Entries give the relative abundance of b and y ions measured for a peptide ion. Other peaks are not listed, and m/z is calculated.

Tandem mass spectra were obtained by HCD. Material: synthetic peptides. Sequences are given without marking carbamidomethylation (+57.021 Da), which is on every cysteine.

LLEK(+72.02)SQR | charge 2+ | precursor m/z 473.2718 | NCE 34
719.368 999 [y5]
590.326 366 [y4]
832.452 298 [y6]
390.210 213 [y3]
175.119 210 [y1]
227.175 113 [b2]
303.178 41 [y2]
416.730 14 [y6²⁺]

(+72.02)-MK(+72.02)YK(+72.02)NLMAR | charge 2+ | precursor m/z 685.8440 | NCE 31
175.119 999 [y1]
967.503 949 [y7]
404.185 700 [b2]
604.324 625 [y5]
804.440 605 [y6]
377.197 280 [y3]
246.156 242 [y2]
490.281 180 [y4]
567.248 160 [b3]
204.069 130 [b1]
484.255 129 [y7²⁺]
1167.619 122 [y8]
584.313 120 [y8²⁺]
994.491 100 [b6]
441.207 66 [b5²⁺]
767.364 43 [b4]

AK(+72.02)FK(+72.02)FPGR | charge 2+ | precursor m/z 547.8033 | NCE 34
823.446 999 [y6]
676.378 374 [y5]
476.262 297 [y4]
272.160 291 [b2]
329.193 256 [y3]
175.119 138 [y1]
419.229 88 [b3]
512.285 39 [y7²⁺]
232.140 29 [y2]
412.227 25 [y6²⁺]
1023.562 20 [y7]
619.345 14 [b4]

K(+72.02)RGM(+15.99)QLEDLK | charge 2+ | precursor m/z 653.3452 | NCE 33
1046.494 999 [b8]
745.409 858 [y6]
147.113 804 [y1]
260.197 499 [y2]
561.281 444 [b4]
1159.578 247 [b9]
689.340 207 [b5]
617.350 62 [y5]
375.224 24 [y3]

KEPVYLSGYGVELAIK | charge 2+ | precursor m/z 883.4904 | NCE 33
1036.567 999 [y10]
1312.715 849 [y12]
1193.620 798 [b11]
1149.651 593 [y11]
1508.836 491 [y14]
949.535 475 [y9]
147.113 393 [y1]
258.145 288 [b2]
260.197 285 [y2]
444.318 253 [y4]
729.451 250 [y7]
331.234 236 [y3]
1322.663 225 [b12]
573.361 189 [y5]
754.922 184 [y14²⁺]
1411.783 155 [y13]
454.266 150 [b4]
617.329 147 [b5]
819.443 139 [y15²⁺]
1435.747 138 [b13]
1506.784 117 [b14]
597.314 103 [b11²⁺]
1094.552 100 [b10]
892.514 88 [y8]
355.198 63 [b3]
672.429 55 [y6]
718.377 54 [b13²⁺]
817.445 52 [b7]
661.835 52 [b12²⁺]
1637.879 48 [y15]
730.413 33 [b6]

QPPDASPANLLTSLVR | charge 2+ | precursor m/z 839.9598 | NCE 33
175.119 999 [y1]
1083.652 722 [y10]
1504.801 369 [b15]
1170.684 302 [y11]
1292.648 249 [b13]
1405.732 98 [b14]
575.351 96 [y5]
688.435 83 [y6]
915.562 67 [y8]
801.519 49 [y7]
474.303 49 [y4]
1241.721 48 [y12]
1453.801 39 [y14]
542.330 35 [y10²⁺]
226.119 24 [b2]
274.187 22 [y2]
387.271 22 [y3]
727.404 22 [y14²⁺]
1104.568 17 [b11]
991.484 15 [b10]
585.846 12 [y11²⁺]

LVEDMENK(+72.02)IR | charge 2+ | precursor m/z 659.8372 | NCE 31
1106.515 999 [y8]
213.160 538 [b2]
175.119 490 [y1]
977.472 382 [y7]
862.445 341 [y6]
731.405 297 [y5]
602.362 295 [y4]
288.203 149 [y2]
457.229 106 [b4]
1205.583 46 [y9]
488.319 39 [y3]
366.206 20 [y5²⁺]
516.239 14 [b8²⁺]
1031.471 3 [b8]
831.355 2 [b7]

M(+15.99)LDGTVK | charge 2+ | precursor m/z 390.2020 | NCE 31
147.113 999 [y1]
519.277 963 [y5]
404.250 374 [y4]
632.361 355 [y6]
246.181 234 [y2]
261.127 148 [b2]
376.154 54 [b3]
347.229 36 [y3]
534.223 31 [b5]
433.175 18 [b4]
260.142 10 [y5²⁺]
633.291 9 [b6]

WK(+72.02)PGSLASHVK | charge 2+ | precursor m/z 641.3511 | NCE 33
895.500 999 [y9]
387.203 215 [b2]
470.272 58 [y4]
448.253 57 [y9²⁺]
147.113 51 [y1]
383.240 47 [y3]
798.447 46 [y8]
541.309 35 [y5]
548.311 33 [y10²⁺]
246.181 26 [y2]
741.425 20 [y7]
654.393 13 [y6]
1095.616 11 [y10]
518.764 6 [b9²⁺]

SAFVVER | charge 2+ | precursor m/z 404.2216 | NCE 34
403.230 999 [y3]
502.298 906 [y4]
649.367 841 [y5]
175.119 688 [y1]
159.076 260 [b2]
304.162 187 [y2]
306.145 96 [b3]
720.404 61 [y6]
325.187 11 [y5²⁺]
251.653 6 [y4²⁺]

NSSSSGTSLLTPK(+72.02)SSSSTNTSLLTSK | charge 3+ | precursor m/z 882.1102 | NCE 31
805.418 999 [y15²⁺]
1312.659 472 [y13]
147.113 411 [y1]
335.193 359 [y3]
749.440 306 [y7]
234.145 306 [y2]
202.082 303 [b2]
1138.595 293 [y11]
448.277 240 [y4]
855.941 209 [y16²⁺]
821.364 206 [b9]
934.448 206 [b10]
964.531 195 [y9]
648.393 187 [y6]
1051.563 168 [y10]
1035.495 150 [b11]
863.483 138 [y8]
1609.828 126 [y15]
1225.627 86 [y12]
1099.027 69 [b22²⁺]
756.891 61 [y14²⁺]
561.361 49 [y5]
710.352 48 [b14²⁺]
520.200 48 [b6]
1091.576 28 [y21²⁺]
1710.876 23 [y16]
526.285 22 [y10²⁺]
463.178 20 [b5]
948.445 20 [b19²⁺]